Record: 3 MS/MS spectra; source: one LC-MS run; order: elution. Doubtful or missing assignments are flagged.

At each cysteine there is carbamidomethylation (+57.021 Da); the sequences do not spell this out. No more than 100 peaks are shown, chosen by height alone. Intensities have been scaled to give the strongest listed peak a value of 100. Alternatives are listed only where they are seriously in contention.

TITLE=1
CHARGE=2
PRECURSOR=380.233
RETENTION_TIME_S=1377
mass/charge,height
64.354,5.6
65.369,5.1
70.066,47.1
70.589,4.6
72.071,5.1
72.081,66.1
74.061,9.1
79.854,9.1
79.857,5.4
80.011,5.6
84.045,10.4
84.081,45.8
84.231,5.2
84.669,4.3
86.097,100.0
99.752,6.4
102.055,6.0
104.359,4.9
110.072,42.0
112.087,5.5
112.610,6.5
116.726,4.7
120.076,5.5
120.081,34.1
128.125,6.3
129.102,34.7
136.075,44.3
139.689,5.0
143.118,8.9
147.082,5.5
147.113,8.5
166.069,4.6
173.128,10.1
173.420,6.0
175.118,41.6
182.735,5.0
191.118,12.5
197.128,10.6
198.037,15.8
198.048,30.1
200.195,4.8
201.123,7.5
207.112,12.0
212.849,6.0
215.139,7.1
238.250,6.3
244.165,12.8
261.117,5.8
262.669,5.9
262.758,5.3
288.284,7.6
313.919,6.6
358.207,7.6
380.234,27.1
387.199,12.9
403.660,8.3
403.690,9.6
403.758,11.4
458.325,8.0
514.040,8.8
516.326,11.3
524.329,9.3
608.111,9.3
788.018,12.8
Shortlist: no peptide assigned

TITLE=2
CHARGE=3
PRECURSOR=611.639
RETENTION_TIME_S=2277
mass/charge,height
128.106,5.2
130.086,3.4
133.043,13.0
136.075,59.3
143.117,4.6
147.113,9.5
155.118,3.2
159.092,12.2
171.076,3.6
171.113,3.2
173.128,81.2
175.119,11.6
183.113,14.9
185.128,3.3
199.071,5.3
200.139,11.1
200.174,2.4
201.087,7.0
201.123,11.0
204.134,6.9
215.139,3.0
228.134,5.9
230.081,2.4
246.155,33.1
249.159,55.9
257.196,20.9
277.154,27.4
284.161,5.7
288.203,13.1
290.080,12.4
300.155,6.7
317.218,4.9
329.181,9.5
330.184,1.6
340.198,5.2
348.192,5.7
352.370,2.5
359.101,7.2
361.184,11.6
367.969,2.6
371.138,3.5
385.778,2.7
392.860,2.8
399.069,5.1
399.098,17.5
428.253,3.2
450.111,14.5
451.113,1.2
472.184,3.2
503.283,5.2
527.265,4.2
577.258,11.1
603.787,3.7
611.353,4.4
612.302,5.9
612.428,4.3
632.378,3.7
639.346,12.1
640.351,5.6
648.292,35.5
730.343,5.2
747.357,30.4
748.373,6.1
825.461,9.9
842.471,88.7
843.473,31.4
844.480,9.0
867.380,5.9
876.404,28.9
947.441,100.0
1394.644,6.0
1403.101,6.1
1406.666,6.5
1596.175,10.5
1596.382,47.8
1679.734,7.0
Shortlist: no reliable match
Several fragments fit a peptide of similar m/z: YLAEVATDDAR [z=2] - y1 175.119, y2 246.155, b2 277.154, b3 348.192, y3 361.184, y5 577.258, y6 648.292, y8 876.404, y9 947.441

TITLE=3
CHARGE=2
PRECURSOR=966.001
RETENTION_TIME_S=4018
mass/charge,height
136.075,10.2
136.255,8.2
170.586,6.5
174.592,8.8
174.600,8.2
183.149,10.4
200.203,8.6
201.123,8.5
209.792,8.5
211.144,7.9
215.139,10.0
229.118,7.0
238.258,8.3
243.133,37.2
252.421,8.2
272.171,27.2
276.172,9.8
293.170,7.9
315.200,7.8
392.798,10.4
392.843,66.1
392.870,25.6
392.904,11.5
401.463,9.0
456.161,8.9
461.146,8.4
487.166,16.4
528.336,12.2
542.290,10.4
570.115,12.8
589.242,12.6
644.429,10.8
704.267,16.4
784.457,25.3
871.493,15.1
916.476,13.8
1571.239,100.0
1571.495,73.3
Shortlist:
1. LELPIDSEYSPGEIQIK (0.60)
Ions assigned:
m/z 243.133: b2
m/z 784.457: y7
m/z 871.493: y8
m/z 136.075: Imm-Y
m/z 215.139: a2

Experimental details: Derived from Schistosoma mansoni. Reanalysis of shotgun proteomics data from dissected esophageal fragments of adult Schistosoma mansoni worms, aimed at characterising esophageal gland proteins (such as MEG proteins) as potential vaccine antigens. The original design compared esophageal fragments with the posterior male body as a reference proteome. Dissected worm fragments were sonicated, denatured with RapiGest, reduced, alkylated and trypsin-digested; 700 ng of peptides per run were separated over a 90 min gradient on a Q Exactive HF in positive mode with Top16 DDA. Experimental condition: material: esophageal fragment of adult worm; time: adult, 45 days after mouse infection. Proteolysis: trypsin. MS/MS acquired on Q Exactive HF.